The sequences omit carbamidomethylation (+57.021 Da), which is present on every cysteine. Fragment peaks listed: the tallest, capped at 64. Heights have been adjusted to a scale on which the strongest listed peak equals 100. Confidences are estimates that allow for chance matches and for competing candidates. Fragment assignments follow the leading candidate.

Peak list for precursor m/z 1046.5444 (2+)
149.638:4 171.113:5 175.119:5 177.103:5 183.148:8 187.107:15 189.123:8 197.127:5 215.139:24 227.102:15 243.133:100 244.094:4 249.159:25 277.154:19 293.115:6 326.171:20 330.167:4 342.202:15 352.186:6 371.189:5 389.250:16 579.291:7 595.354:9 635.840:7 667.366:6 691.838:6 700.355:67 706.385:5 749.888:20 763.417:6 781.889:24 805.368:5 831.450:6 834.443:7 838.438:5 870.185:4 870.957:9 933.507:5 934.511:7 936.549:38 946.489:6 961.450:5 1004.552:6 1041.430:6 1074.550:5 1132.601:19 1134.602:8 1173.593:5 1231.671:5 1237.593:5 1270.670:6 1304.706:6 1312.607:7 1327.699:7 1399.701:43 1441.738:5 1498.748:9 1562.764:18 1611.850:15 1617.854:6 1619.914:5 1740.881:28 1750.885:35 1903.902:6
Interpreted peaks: 189.123 = y_2 +IG | 352.186 = y_3 +Y | 1750.885 = y_15 | 243.133 = b_2 +IE | 342.202 = b_3 +V | 667.366 = b_6 +PEV | 936.549 = b_8 +LR | 1327.699 = b_11 +PYM | 1441.738 = b_12 +N | 749.888 = b_13++ +G | 1611.850 = b_14 +L | 1740.881 = b_15 +E | 870.957 = b_15++ | 171.113 = y_2-H2O | 215.139 = a_2 | 326.171 = internal EVP | 595.354 = internal PEVLR
Proposed sequence: IEVPEVLRPYMNGLEYIG
Confidence in the match: confident, 99%
Competing matches: none in contention
Elemental formula: C96H150N22O28S | Monoisotopic mass: 2091.0711 Da | Mass error: +1.5 ppm | Bonds covered: 10 of 17 | Source protein: Serine--tRNA ligase (serS, P0A8L3) | Protein positions: 413-430 | Precursor neutral mass: 2091.074 Da | Order not fixed by the main ion series: I1-E2, P4-V6, L7-R8, P9-M11, I17-G18

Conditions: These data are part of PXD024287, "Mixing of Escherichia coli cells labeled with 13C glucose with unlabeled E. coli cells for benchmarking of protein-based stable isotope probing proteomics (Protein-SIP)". organism=Escherichia coli. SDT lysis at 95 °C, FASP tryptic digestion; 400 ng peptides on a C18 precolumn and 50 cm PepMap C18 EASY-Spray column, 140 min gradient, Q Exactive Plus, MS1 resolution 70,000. Sample details: strain: K-12; material: cell pellet; medium: M9 minimal medium with glucose. Protease used: trypsin. The instrument was Q Exactive Plus, and the fragmentation method was HCD.